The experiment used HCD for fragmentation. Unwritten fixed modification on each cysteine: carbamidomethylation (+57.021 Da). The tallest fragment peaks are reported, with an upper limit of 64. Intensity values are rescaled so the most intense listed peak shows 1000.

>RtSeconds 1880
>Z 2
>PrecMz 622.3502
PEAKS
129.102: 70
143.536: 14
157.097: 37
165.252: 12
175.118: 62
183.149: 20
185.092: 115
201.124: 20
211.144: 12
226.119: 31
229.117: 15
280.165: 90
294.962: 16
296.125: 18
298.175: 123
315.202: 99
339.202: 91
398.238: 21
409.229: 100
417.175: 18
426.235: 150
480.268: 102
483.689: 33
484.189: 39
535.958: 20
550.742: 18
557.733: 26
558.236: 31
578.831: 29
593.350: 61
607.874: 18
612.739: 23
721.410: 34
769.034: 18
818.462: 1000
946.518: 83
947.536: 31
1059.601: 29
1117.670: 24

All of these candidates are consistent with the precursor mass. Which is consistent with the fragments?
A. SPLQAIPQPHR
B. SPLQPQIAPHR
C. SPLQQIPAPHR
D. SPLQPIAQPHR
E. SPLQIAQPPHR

Final answer: B, SPLQPQIAPHR.

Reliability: 99%
Interpreted peaks: 157.097 = a2; 175.118 = y1; 183.149 = internal PL-CO; 185.092 = b2; 211.144 = internal PL; 226.119 = internal QP; 280.165 = b3-H2O; 298.175 = b3; 339.202 = internal PLQ; 398.238 = a4; 409.229 = y3; 426.235 = b4; 480.268 = y4; 578.831 = y10(2+); 593.350 = y5; 721.410 = y6; 818.462 = y7; 946.518 = y8; 1059.601 = y9